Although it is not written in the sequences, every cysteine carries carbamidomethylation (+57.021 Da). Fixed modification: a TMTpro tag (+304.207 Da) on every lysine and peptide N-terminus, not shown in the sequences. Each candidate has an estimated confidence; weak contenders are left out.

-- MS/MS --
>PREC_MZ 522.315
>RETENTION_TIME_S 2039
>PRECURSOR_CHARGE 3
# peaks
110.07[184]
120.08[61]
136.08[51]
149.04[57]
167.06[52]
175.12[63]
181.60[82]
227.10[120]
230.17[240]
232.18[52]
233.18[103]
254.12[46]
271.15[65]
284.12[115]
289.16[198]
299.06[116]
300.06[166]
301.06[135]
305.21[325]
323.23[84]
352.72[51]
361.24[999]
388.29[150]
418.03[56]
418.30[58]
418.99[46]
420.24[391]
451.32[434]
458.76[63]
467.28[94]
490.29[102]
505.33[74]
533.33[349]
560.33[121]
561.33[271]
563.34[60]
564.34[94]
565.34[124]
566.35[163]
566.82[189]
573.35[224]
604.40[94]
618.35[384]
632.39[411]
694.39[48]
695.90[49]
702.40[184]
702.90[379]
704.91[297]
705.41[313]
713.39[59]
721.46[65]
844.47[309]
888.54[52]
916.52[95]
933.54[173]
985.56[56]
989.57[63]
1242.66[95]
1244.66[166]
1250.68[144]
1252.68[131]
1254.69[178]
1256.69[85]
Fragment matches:
451.32  y1 +K
721.46  y3 +NR
361.24  y3(2+)
933.54  y5 +PD
467.28  y5(2+)
573.35  y7(2+) +LV
420.24  b1 +D
533.33  b2 +L
632.39  b3 +V
844.47  b5 +PD
352.72  y3-NH3(2+)
916.52  y5-NH3
458.76  y5-NH3(2+)
505.33  a2
604.40  a3
305.21  tag ion
Ranked matches:
1) DLVPDNRK (strong)
Molecular formula: C56[13C]14H119N15[15N]4O20
Calculated monoisotopic mass: 1563.9230 Da
Intensity explained: 40%
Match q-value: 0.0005
Protein: RNA transcription, translation and transport factor protein (RTRAF, Q9CQE8)
Position in protein: 101-108
Order not fixed by the main ion series: P4-D5, N6-R7

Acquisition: The sample analysed here came from Mus musculus. Sample details: material: liver; mixed channels: liver from 8 mouse strains (129S1/SvImJ, A/J, C57BL/6J, CAST/EiJ, NOD/ShiLtJ, NZO/HlLtJ, PWK/PhJ, WSB/EiJ). Proteins were subjected to digestion with trypsin. Measured on Orbitrap Eclipse (HCD).